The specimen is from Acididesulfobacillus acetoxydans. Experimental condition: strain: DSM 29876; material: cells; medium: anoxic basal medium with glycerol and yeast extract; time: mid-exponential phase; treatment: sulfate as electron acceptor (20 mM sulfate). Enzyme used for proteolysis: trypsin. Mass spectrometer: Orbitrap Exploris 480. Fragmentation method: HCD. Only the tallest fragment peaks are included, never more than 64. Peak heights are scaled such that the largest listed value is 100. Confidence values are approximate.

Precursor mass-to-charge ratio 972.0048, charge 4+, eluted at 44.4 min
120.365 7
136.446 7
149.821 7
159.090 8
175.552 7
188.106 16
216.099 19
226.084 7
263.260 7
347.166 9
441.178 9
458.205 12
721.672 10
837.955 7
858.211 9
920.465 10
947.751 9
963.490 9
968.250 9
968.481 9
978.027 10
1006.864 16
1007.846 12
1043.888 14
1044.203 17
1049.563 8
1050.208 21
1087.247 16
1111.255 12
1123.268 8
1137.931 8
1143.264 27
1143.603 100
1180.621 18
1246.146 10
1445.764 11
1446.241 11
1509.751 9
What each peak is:
1246.146: y22++
1445.764: y26++
1006.864: y28+++
1087.247: y30+++
216.099: b2
458.205: b4
1509.751: b15
978.027: y18-H2O++
441.178: b4-NH3
188.106: a2
ID: NTNQPALQGASQALDQFKYEIANQLGVQLGGDRPSR
Confidence: toss-up
Precursor neutral mass: 3883.990 Da